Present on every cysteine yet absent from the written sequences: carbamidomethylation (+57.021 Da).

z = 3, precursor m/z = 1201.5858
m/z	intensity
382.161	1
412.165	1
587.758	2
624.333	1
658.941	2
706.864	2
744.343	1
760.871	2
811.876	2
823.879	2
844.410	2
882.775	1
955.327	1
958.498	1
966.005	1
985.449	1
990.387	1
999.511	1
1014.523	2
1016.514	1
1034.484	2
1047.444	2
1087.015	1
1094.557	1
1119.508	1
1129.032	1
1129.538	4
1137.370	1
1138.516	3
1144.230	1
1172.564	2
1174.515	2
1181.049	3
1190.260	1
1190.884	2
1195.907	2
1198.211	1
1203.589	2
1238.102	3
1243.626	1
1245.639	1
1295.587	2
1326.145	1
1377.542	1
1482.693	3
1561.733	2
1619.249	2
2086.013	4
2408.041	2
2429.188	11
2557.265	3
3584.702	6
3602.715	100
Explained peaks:
m/z 587.76: b10(2+)
m/z 624.33: y6
m/z 706.86: y14-H2O(2+)
m/z 844.41: y8
m/z 966.01: y19(2+)
m/z 985.45: b19-NH3(2+)
m/z 1014.52: y10
m/z 1034.48: b20-H2O(2+)
m/z 1087.02: b21(2+)
m/z 1094.56: y22(2+)
m/z 1129.03: b22-NH3(2+)
m/z 1129.54: y11
m/z 1144.23: y33(3+)
m/z 1174.52: b10
m/z 1181.05: b23(2+)
m/z 1195.91: prec-NH3(3+)
m/z 2086.01: b20
m/z 2429.19: y25
m/z 2557.27: y26
m/z 3602.72: prec
Candidate sequences:
#1 GDFRNNVNEQPGSASVVQSVSTSLN(+0.98)GLGYSGIGYK	0.90
Mods: deamidation on N25; Elemental formula: C154H240N44O56; Calculated mass: 3601.7285 Da; Precursor error: +2.0 ppm; Matched intensity: 72%; Bond coverage: 12 of 34; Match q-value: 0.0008; Measured neutral mass: 3601.736 Da

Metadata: The digestion used trypsin. The instrument in this experiment was timsTOF Pro.